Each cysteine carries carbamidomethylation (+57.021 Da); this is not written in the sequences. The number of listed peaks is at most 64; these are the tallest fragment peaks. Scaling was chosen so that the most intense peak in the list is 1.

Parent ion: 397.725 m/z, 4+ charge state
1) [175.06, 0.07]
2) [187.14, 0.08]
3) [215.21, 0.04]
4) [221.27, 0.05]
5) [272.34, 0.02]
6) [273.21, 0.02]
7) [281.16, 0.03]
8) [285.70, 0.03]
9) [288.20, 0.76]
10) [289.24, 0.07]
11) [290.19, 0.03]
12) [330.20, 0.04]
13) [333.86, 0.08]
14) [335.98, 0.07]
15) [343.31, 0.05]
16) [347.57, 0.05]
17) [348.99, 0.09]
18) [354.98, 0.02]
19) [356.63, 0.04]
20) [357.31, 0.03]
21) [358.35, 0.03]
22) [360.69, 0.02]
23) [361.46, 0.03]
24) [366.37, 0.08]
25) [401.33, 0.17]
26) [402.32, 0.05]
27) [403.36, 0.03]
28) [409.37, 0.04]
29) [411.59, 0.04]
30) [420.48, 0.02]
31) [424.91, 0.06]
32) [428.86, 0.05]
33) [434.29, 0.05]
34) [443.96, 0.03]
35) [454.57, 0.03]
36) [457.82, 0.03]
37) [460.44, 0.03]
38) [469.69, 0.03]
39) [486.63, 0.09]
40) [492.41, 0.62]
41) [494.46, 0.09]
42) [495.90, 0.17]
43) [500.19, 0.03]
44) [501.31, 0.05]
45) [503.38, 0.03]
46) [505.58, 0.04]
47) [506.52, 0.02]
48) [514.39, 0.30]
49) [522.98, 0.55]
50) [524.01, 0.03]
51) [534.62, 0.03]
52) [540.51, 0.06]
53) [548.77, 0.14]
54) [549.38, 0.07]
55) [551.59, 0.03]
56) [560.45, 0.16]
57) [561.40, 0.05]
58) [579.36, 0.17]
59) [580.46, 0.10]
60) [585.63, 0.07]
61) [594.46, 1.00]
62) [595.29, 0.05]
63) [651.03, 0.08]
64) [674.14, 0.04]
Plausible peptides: {"LKNIERICCLLR": "near certain"}
Calculated monoisotopic mass: 1586.8749 Da; Intensity explained: 51%; Cleavages seen: 7 of 11; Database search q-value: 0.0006; Neutral mass: 1586.871 Da
Fragment assignments: 175.06 -> y1 +R, 288.20 -> y2 +L, 401.33 -> y3 +L, 495.90 -> y7²⁺, 560.45 -> y8²⁺ +E, 492.41 -> y11³⁺ +KNI, 514.39 -> b8²⁺, 594.46 -> b9²⁺ +C, 651.03 -> b10²⁺ +L, 402.32 -> y3 iso1

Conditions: Organisms in this study: Mus musculus and Rattus norvegicus. Enzyme: trypsin. Precursor fragmentation: CID. MS2 resolution: low (0.5 m/z tolerance).